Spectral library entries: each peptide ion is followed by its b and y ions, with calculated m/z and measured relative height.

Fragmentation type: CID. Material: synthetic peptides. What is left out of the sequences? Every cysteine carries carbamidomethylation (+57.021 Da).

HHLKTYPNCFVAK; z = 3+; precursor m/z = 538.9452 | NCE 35
159.113	1	y(3)++
218.150	9	y(2)
275.125	36	b(2)
309.180	3	b(5)++
312.662	1	y(5)++
317.218	1	y(3)
388.209	11	b(3)
390.711	15	b(6)++
418.210	58	y(7)++
439.238	8	b(7)++
464.287	10	y(4)
496.259	21	b(8)++
499.742	33	y(8)++
550.266	3	y(9)++
576.274	10	b(9)++
614.313	13	y(10)++
617.352	9	b(5)
624.317	10	y(5)
649.809	10	b(10)++
670.855	100	y(11)++
699.343	17	b(11)++
734.861	33	b(12)++
738.360	9	y(6)
739.385	100	y(12)++
780.415	12	b(6)
835.413	51	y(7)
877.468	2	b(7)
991.511	1	b(8)
998.476	5	y(8)
1099.524	8	y(9)
1151.542	1	b(9)
1227.619	4	y(10)
1340.703	1	y(11)

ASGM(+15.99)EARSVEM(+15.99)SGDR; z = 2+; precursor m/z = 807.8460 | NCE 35
290.146	3	y(2)
347.167	10	y(3)
363.133	3	b(4)
405.177	2	y(7)++
434.199	12	y(4)
448.693	6	y(8)++
453.211	1	b(9)++
492.176	5	b(5)
526.743	3	y(9)++
562.262	88	y(10)++
563.213	20	b(6)
581.235	78	y(5)
626.783	13	y(11)++
663.277	3	b(13)++
700.301	24	y(12)++
710.277	19	y(6)
719.314	21	b(7)
720.790	17	b(14)++
728.811	48	y(13)++
772.327	11	y(14)++
896.378	27	y(8)
905.415	21	b(9)
1034.457	100	b(10)
1052.479	3	y(9)
1123.516	10	y(10)
1181.493	16	b(11)
1252.559	10	y(11)
1268.525	8	b(12)
1325.546	4	b(13)
1399.594	1	y(12)
1440.573	94	b(14)

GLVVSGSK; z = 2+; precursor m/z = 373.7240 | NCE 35
147.113	2	y(1)
171.113	34	b(2)
234.145	1	y(2)
239.137	1	y(5)++
270.181	30	b(3)
288.671	19	y(6)++
291.166	7	y(3)
345.213	2	y(7)++
378.198	3	y(4)
456.282	5	b(5)
477.267	61	y(5)
513.303	1	b(6)
576.335	100	y(6)
600.335	1	b(7)
689.419	1	y(7)